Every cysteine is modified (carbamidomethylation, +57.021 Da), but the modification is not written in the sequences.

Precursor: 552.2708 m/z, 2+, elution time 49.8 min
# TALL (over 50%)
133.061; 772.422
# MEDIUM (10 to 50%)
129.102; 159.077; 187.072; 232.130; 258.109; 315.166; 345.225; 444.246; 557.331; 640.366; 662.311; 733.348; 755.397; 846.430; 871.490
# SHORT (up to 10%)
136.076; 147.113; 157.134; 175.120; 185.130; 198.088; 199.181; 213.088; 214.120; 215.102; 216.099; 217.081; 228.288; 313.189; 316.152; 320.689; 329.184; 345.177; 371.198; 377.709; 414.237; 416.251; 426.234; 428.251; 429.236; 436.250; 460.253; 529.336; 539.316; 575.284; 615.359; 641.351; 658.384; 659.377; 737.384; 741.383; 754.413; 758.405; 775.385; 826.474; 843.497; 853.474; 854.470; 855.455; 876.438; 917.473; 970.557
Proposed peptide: DAALASDDLGR
Estimated confidence: 99%
Other contenders: -
Modifications: none; Error: +1.4 ppm; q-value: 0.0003; Precursor neutral mass: 1102.527 Da; Order not fixed by the main ion series: D1-A2, L9-G10
Peak labels: a2 at 159.077 | y1 at 175.120 | b2 at 187.072 | b3 at 258.109 | y3 at 345.225 | b4 at 371.198 | y4 at 460.253 | y5 at 575.284 | y6 at 662.311 | y7 at 733.348 | y8 at 846.430 | y9 at 917.473

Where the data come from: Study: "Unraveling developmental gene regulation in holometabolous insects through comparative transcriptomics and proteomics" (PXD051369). Material from Bombyx mori was analysed. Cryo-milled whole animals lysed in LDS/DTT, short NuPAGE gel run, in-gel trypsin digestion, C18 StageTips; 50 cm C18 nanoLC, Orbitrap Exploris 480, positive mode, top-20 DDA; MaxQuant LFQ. Enzyme used for proteolysis: trypsin. Peptides were fragmented with HCD and the spectra were recorded on Orbitrap Exploris 480.